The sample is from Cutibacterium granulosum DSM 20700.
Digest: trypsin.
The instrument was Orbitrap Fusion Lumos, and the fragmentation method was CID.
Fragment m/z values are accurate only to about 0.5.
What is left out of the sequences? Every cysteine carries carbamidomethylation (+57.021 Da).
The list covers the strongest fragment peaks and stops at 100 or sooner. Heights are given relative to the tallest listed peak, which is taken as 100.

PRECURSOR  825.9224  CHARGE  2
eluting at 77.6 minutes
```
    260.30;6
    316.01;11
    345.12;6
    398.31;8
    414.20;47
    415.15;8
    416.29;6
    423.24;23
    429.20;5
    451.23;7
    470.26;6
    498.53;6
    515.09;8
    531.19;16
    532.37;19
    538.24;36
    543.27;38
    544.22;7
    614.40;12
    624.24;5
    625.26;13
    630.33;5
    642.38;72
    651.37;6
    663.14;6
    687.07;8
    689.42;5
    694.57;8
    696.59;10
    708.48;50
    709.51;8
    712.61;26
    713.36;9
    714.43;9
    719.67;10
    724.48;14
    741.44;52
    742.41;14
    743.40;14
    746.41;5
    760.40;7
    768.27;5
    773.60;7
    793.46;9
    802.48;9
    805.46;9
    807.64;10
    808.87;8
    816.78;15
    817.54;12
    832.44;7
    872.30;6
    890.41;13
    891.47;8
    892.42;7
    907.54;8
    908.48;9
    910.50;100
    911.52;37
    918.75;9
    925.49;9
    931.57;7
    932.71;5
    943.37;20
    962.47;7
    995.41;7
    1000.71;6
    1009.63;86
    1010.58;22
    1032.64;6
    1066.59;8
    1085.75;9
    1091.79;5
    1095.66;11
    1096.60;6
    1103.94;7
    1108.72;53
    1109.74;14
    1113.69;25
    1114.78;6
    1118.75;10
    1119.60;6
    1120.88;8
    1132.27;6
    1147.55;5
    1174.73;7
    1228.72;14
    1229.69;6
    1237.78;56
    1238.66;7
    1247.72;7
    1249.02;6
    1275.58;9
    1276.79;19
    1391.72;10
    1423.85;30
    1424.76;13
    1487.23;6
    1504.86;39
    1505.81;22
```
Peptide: NLWEVVSDGLDYIK
Confidence in the match: almost certain, 99%
Precursor error: +0.1 ppm
Matched intensity: 68%
Protein's organism: Cutibacterium granulosum
Neutral mass: 1649.830 Da
Fragment ions: 260.30 y_2, 414.20 b_3, 415.15 b_3 iso1, 423.24 y_3, 538.24 y_4, 543.27 b_4, 544.22 b_4 iso1, 614.40 a_5, 624.24 b_5-H2O, 625.26 b_5-NH3, 642.38 b_5, 651.37 y_5, 708.48 y_6, 709.51 y_6 iso1, 712.61 y_12²⁺, 713.36 a_6, 724.48 b_6-NH3, 741.44 b_6, 742.41 b_6 iso1, 805.46 y_7-H2O, 910.50 y_8, 911.52 y_8 iso1, 925.49 b_8-H2O, 943.37 b_8, 1000.71 b_9, 1009.63 y_9, 1010.58 y_9 iso1, 1095.66 b_10-H2O, 1108.72 y_10, 1109.74 y_10 iso1, 1113.69 b_10, 1114.78 b_10 iso1, 1228.72 b_11, 1229.69 b_11 iso1, 1237.78 y_11, 1238.66 y_11 iso1, 1391.72 b_12, 1423.85 y_12, 1424.76 y_12 iso1, 1504.86 b_13, 1505.81 b_13 iso1